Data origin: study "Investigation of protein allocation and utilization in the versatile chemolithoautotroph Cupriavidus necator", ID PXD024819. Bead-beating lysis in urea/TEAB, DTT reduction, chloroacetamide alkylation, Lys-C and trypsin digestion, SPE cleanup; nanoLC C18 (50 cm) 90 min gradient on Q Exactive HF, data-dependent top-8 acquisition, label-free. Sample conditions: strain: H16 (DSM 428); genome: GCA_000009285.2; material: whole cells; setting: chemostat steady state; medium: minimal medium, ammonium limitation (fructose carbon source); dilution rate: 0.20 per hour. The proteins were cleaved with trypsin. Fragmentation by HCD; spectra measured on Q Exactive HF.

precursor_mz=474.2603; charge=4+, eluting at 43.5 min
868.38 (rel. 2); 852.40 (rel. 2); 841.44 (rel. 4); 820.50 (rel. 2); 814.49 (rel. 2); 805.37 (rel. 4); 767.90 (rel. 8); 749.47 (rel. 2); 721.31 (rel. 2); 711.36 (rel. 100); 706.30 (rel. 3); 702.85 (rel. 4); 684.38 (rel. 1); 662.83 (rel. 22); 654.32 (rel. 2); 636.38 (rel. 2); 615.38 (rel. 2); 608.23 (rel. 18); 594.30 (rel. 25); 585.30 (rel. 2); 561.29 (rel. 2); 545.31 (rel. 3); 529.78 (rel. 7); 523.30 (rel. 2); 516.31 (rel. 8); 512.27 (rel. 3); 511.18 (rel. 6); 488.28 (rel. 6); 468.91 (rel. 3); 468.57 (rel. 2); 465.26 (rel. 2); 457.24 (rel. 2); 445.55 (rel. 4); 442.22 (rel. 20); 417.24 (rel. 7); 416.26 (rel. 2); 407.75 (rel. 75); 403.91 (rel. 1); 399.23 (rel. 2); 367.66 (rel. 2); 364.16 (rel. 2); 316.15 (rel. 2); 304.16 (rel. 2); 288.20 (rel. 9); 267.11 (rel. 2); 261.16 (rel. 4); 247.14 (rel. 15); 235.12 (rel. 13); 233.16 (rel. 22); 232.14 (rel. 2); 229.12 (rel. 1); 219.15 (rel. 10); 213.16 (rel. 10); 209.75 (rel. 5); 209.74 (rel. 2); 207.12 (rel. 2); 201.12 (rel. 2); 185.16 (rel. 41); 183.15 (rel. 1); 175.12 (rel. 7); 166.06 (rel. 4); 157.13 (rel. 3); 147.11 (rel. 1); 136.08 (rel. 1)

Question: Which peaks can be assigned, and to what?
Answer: 175.12 -> y1, 232.14 -> y2, 416.26 -> y4, 545.31 -> y5, 814.49 -> y7, 407.75 -> y7++, 465.26 -> y8++, 529.78 -> y9++, 594.30 -> y10++, 662.83 -> y11++, 442.22 -> y11+++, 711.36 -> y12++, 767.90 -> y13++, 512.27 -> y13+++, 841.44 -> y14++, 561.29 -> y14+++, 213.16 -> b2, 399.23 -> y4-NH3, 684.38 -> y6-NH3, 585.30 -> y10-H2O++, 654.32 -> y11-NH3++, 702.85 -> y12-NH3++, 185.16 -> a2, 201.12 -> int DL-CO, 207.12 -> int PH-CO, 219.15 -> int VF-CO, 229.12 -> int DL, 233.16 -> int FL-CO, 235.12 -> int PH, 247.14 -> int VF, 261.16 -> int FL, 267.11 -> int HE, 364.16 -> int PHE, 511.18 -> int HEED, 608.23 -> int PHEED, 721.31 -> int PHEEDL

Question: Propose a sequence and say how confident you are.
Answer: IVFLPHEEDLREAIGR
Posterior probability: 0.99
Other contenders: -